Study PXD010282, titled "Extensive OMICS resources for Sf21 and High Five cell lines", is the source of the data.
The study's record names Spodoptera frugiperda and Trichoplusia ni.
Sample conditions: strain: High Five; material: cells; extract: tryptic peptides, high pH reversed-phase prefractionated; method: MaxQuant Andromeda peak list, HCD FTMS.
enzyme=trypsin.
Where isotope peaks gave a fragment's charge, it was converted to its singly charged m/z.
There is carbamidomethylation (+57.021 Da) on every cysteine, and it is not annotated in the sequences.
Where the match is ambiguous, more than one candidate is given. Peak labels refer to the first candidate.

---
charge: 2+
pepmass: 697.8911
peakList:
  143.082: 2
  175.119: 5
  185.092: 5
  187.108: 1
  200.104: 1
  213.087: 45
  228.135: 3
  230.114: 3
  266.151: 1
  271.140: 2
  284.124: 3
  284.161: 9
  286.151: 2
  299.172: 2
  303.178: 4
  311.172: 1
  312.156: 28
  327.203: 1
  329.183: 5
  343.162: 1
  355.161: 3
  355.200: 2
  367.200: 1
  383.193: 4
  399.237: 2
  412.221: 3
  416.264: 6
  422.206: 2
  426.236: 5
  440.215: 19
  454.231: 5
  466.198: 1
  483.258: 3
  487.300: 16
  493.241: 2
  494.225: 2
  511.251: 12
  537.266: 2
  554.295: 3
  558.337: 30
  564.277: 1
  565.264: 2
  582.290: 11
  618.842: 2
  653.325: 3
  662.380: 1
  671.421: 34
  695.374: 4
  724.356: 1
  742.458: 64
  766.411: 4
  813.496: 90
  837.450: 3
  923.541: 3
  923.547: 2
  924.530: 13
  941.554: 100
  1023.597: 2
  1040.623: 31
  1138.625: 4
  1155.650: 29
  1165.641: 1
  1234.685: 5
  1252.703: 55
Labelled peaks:
ion	m/z
b2	143.082
y1	175.119
int. PD-28	185.092
int. QA	200.104
int. PD	213.087
int. VQ	228.135
int. QAA	271.140
int. APD	284.124
y2-17	286.151
int. VQA	299.172
y2	303.178
int. PDV	312.156
int. AALA	327.203
int. DVQ	343.162
b4	355.161
int. APDV	383.193
y3-17	399.237
y3	416.264
a5	426.236
int. PDVQ	440.215
b5	454.231
y4	487.300
int. PDVQA	511.251
a6	554.295
y5	558.337
b6-18	564.277
b6-17	565.264
b6	582.290
b7	653.325
y13^2	662.380
y6	671.421
y7	742.458
y8	813.496
b9	837.450
y9-17	924.530
y9	941.554
y10-17	1023.597
y10	1040.623
y11-17	1138.625
y11	1155.650
y12-18	1234.685
y12	1252.703
ID: AAPDVQAALAALQR - very strong
Modifications: none
Formula: C60H103N19O19
Error: -0.1 ppm
Explained intensity: 92%
Backbone bonds with an ion: 13 of 13
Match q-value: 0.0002
Protein match: Spectrin alpha chain isoform X1 (LOC113494614, A0A7E5VKL6)
Protein positions: 438-451
Species: Trichoplusia ni
Order not fixed by the main ion series: none